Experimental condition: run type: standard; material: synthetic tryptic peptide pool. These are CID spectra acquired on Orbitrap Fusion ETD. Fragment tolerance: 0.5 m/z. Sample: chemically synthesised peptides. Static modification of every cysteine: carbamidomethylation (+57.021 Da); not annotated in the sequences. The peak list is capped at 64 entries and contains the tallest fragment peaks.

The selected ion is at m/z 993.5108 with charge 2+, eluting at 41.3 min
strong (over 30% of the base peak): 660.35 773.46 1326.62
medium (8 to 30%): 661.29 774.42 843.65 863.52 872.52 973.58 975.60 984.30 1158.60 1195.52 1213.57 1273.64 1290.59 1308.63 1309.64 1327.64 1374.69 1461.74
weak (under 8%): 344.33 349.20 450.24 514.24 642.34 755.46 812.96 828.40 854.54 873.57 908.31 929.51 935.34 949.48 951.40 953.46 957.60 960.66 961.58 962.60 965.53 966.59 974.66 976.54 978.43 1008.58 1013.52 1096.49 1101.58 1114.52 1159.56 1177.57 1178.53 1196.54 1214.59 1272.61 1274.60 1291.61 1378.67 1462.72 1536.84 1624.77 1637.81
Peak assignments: 349.20 y3 +SDK; 450.24 y4 +T; 660.35 y6 +PL; 773.46 y7 +L; 872.52 y8 +V; 973.58 y9 +T; 1101.58 y10 +Q; 1158.60 y11 +G; 1273.64 y12 +D; 1374.69 y13 +T; 1461.74 y14 +S; 1624.77 y15 +Y; 812.96 y15++; 863.52 y16++ +T; 828.40 b7; 1013.52 b9 +GQ; 1114.52 b10 +T; 1213.57 b11 +V; 1326.62 b12 +L; 1536.84 b14 +PL; 1637.81 b15 +T; 642.34 y6-H2O; 755.46 y7-H2O; 344.33 b3-H2O; 1096.49 b10-H2O; 1195.52 b11-H2O; 1308.63 b12-H2O; 984.30 precursor-H2O++; 661.29 y6 isotope; 774.42 y7 isotope; 873.57 y8 isotope; 974.66 y9 isotope; 1159.56 y11 isotope; 1214.59 b11 isotope; 1274.60 y12 isotope; 1327.64 b12 isotope; 1462.72 y14 isotope
Ranked matches:
#1 FITYSTDGQTVLPLTSDK (prob. 99%)
Precursor mass error: +3.9 ppm; Matched intensity: 79%; Cleavages seen: 13 of 17; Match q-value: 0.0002; Specificity: one end was not made by the enzyme; Order taken from the database: F1-I2, P13-L14, S16-K18